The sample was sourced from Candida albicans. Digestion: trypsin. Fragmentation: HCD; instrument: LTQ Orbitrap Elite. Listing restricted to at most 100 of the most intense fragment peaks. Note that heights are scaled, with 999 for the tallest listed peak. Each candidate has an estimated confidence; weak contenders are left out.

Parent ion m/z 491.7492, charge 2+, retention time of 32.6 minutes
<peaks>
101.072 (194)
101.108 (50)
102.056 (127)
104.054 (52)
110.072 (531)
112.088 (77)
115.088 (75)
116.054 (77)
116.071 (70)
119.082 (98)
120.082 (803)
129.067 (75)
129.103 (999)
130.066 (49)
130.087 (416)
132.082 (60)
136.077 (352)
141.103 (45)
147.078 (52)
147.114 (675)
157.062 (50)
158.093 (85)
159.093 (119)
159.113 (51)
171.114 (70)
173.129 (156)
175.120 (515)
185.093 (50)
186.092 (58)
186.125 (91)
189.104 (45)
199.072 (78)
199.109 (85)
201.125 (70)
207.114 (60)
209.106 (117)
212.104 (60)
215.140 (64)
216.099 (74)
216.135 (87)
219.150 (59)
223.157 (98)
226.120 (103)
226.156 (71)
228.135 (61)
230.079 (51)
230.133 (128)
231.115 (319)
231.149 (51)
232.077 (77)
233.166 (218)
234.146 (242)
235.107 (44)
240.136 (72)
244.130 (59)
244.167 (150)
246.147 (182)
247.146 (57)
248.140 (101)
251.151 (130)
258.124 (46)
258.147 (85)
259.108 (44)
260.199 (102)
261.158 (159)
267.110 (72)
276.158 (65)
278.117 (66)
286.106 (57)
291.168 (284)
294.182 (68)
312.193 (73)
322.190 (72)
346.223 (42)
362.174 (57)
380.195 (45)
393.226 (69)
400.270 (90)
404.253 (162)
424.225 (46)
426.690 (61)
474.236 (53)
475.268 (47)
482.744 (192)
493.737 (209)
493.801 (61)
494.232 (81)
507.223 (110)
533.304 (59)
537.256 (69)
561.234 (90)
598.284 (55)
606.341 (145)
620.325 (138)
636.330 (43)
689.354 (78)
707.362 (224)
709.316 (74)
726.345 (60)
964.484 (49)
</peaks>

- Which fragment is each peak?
  y1+ +K at 147.114, y2+ +S at 234.146, y3+ +G at 291.168, y4+ +I at 404.253, y6+ +SE at 620.325, y7+ +S at 707.362, y1-H2O+ at 129.103, y1-NH3+ at 130.087, y2-H2O+ at 216.135, y5-H2O++ at 258.147, y7-H2O+ at 689.354, b2-H2O+ at 258.124, b2-NH3+ at 259.108, b5-H2O+ at 561.234, a1+ at 101.072, a2+ at 248.140, parent-H2O++ at 482.744, imm(K) at 101.108, imm(E) at 102.056, imm(F) at 120.082

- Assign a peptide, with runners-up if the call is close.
  QFSSEIGSK (99%)

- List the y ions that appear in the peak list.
  y1, y2, y3, y4, y6 and y7.

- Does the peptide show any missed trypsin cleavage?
  There are none.

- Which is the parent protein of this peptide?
  Sphingolipid transporter (NCR1, A0A1D8PFW9), residues 332 to 340.